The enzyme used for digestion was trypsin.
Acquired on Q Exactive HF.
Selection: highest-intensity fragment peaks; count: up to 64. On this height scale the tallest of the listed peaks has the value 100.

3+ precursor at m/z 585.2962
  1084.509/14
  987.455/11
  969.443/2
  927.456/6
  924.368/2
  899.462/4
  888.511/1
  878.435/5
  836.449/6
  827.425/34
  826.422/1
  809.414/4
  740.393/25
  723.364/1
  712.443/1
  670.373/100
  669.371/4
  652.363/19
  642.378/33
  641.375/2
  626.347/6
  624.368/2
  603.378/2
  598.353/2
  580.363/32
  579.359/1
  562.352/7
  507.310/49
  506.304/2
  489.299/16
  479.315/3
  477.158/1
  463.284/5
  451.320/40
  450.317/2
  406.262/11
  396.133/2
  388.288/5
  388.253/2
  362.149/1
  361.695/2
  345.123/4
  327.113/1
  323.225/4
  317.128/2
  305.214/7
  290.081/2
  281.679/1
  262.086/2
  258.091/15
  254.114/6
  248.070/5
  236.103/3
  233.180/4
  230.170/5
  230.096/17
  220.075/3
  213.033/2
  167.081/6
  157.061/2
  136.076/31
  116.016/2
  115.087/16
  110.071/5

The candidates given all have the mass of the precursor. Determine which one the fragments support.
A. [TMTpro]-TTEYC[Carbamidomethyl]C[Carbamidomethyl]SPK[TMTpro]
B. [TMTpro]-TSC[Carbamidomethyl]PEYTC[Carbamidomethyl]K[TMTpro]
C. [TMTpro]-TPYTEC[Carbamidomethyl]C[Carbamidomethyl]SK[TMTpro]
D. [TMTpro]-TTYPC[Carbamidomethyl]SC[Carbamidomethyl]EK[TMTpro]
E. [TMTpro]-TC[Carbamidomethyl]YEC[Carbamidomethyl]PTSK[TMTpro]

Option D, [TMTpro]-TTYPC[Carbamidomethyl]SC[Carbamidomethyl]EK[TMTpro].

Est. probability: 0.99
Assignments: [(451.320, "y1"), (580.363, "y2"), (740.393, "y3"), (827.425, "y4"), (987.455, "y5"), (1084.509, "y6"), (406.262, "b1"), (507.310, "b2"), (670.373, "b3"), (927.456, "b5"), (562.352, "y2-H2O"), (281.679, "y2-H2O^2"), (723.364, "y3-NH3"), (361.695, "y3-H2O^2"), (809.414, "y4-H2O"), (969.443, "y5-H2O"), (489.299, "b2-H2O"), (652.363, "b3-H2O"), (479.315, "a2"), (642.378, "a3"), (899.462, "a5"), (220.075, "int C[Carbamidomethyl]S-CO"), (230.096, "int PC[Carbamidomethyl]-CO"), (248.070, "int C[Carbamidomethyl]S"), (258.091, "int PC[Carbamidomethyl]"), (262.086, "int C[Carbamidomethyl]E-CO"), (290.081, "int C[Carbamidomethyl]E"), (327.113, "int PC[Carbamidomethyl]S-H2O"), (345.123, "int PC[Carbamidomethyl]S"), (136.076, "immonium Y"), (305.214, "whole tag")]